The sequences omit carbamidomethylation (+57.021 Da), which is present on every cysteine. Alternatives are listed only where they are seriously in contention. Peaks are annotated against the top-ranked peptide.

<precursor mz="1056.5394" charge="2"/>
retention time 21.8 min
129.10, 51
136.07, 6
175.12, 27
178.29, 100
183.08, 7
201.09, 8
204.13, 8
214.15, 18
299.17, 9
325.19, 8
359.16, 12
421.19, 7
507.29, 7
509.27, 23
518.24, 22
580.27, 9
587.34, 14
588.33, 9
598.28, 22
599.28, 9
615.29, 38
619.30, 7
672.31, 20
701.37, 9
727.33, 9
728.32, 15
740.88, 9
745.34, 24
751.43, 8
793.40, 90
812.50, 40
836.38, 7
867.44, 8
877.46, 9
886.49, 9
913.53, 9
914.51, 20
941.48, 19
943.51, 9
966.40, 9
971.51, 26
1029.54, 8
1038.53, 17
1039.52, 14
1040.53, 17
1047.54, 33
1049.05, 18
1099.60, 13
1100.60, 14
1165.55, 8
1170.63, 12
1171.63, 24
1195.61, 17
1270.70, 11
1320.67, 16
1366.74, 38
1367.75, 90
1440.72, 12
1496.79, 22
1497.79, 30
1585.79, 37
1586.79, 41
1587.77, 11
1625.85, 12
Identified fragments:
y2+ +GK: 204.13
y4+ +GC: 421.19
y5+ +P: 518.24
y6+ +P: 615.29
y7+ +G: 672.31
y9+ +MY: 966.40
y15+: 1585.79
y15++: 793.40
b3+ +QIG: 299.17
b14+: 1497.79
y1-H2O+: 129.10
b5-H2O+: 509.27
b14-NH3++: 740.88
a2+: 214.15
precursor-H2O++: 1047.54
imm Y: 136.07
y15+ isotope: 1586.79
Leading candidate: QIGIDPPRGVLMYGPPGCGK
Chance of being right: 90%
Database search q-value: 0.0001; Source protein: 26S proteasome regulatory subunit 6B (Psmc4, P54775); Taxon: Mus musculus; Order not shown by the fragments: Q1-G3, I4-D5, P6-L11, M12-Y13, G17-C18, G19-K20

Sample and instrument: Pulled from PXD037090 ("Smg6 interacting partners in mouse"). This sample is of Mus musculus origin. Sample details: material: chromatoid body from testis; genotype: control (Smg6 floxed, Ngn3-Cre negative); extract: DDX4 immunoprecipitation (chromatoid body isolation). Digestion enzyme: trypsin. Fragmentation: HCD; instrument: LTQ Orbitrap Elite.